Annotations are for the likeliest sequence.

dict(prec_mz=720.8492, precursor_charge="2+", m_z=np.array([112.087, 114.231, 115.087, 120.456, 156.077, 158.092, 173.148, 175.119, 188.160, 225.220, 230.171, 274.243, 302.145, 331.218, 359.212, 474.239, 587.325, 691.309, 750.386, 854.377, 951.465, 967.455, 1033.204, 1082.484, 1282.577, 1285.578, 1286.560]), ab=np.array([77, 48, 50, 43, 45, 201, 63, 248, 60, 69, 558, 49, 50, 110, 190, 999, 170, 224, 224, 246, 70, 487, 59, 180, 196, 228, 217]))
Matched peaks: y(1) at 175.119, y(9) at 691.309, y(10) at 854.377, y(11) at 967.455, y(12) at 1082.484, b(1) at 359.212, b(2) at 474.239, b(3) at 587.325, b(4) at 750.386, b(7) at 951.465, y(1)-NH3 at 158.092, y(3)-NH3 at 302.145, a(1) at 331.218, imm. R-NH3 at 112.087, whole tag at 230.171
Peptide: [TMT6plex]-EDIYSGGGGGGSR
Assignment confidence: 99%
Molecular formula: C56[13C]4H94N17[15N]O23 | Mass error: -0.4 ppm | Bond coverage: 6 of 12 | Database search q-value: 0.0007 | Source protein: Heterogeneous nuclear ribonucleoprotein A0 (HNRNPA0, Q13151) | Position in protein: 177-189

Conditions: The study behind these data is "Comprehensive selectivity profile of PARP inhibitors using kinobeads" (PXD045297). Taxonomy: Homo sapiens. Sample conditions: material: lysate mix of HEK293, K-562, HepG2 cells and placenta; method: kinobeads pull-down, TMT labelled. Cleaved with trypsin.